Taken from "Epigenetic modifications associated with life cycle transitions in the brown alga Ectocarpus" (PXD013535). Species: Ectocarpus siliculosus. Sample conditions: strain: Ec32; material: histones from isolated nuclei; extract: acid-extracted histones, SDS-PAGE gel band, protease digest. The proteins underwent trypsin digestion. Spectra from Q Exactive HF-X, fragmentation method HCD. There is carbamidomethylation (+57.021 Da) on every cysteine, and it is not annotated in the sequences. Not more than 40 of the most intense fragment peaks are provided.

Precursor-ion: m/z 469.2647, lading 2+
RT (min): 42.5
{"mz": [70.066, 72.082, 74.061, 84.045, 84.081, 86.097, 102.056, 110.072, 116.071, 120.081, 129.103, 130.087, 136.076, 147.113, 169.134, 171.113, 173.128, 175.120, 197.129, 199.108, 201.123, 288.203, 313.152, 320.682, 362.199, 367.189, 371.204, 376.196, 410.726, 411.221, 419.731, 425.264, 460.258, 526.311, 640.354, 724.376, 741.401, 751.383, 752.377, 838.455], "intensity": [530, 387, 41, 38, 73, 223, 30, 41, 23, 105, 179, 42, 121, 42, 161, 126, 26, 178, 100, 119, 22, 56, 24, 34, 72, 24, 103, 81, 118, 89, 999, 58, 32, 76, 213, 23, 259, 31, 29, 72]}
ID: VPTNTHIR (0.99)
PTMs: none | Elemental formula: C40H68N14O12 | Precursor mass error: +0.8 ppm | Intensity explained: 83% | Backbone bonds with an ion: 7 of 7 | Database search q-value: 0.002 | Protein: cytochrome-c oxidase (cox2, A0A5K1KEN7) | Position in protein: 1199-1206 | Protein's organism: Ectocarpus siliculosus | Observed mass: 936.515 Da | Termini: one end was not made by the enzyme | Residues whose order the peaks leave open: none
Fragment matches: 70.066 (imm(P)), 72.082 (imm(V)), 74.061 (imm(T)), 86.097 (imm(L/I)), 110.072 (imm(H)), 169.134 (a2), 171.113 (internal PT-CO), 175.120 (y1), 197.129 (b2), 199.108 (internal PT), 288.203 (y2), 313.152 (internal PTN), 320.682 (y5++), 362.199 (y6-H2O++), 371.204 (y6++), 410.726 (y7-H2O++), 411.221 (y7-NH3++), 419.731 (y7++), 425.264 (y3), 460.258 (precursor-H2O++), 526.311 (y4), 640.354 (y5), 724.376 (y6-NH3), 741.401 (y6), 838.455 (y7)